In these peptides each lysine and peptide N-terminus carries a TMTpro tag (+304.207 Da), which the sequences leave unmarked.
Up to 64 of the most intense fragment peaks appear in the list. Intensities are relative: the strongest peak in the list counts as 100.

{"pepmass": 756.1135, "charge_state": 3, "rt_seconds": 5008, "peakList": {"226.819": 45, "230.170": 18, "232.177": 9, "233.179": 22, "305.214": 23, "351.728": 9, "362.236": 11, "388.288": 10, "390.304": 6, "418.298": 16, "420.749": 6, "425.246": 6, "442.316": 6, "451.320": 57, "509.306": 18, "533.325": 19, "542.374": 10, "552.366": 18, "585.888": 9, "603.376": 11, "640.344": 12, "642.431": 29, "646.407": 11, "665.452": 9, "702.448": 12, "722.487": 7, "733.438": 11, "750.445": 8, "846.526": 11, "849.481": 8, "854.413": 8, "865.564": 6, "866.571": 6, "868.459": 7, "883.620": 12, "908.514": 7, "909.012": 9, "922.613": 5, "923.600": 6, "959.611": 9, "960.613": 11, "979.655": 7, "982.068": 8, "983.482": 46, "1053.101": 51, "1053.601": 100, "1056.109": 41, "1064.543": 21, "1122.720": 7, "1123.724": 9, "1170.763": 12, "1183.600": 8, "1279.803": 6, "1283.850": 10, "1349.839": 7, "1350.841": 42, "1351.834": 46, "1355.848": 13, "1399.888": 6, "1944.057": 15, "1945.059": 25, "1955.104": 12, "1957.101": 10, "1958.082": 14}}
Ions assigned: 451.320 (y1 +K); 883.620 (y2 +K); 442.316 (y2 2+); 542.374 (y4 2+ +SL); 1170.763 (y5 +S); 585.888 (y5 2+); 1283.850 (y6 +I); 642.431 (y6 2+); 362.236 (b1 +G); 509.306 (b2 +F); 640.344 (b3 +M); 868.459 (b5 +DL); 983.482 (b6 +D); 1183.600 (b8 +IS); 908.514 (b11 2+ +SLK); 750.445 (p-NH3 3+); 305.214 (tag ion); 909.012 (b11 2+ isotope)
Top candidate: GFMDLDISSLKK 99%
Modifications: only the fixed ones | Mass error: -1.7 ppm | Intensity explained: 28% | Cleavages seen: 9 of 11

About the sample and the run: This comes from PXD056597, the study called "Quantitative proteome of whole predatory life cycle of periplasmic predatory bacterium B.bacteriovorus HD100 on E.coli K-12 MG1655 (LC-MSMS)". Organism of origin: Bdellovibrio bacteriovorus HD100. Conditions of this sample: strain: HD100 and K-12 MG1655; material: cell pellet; genotype: wild type; medium: Ca/HEPES buffer. Cleavage enzyme: trypsin. Acquired on Orbitrap Fusion Lumos.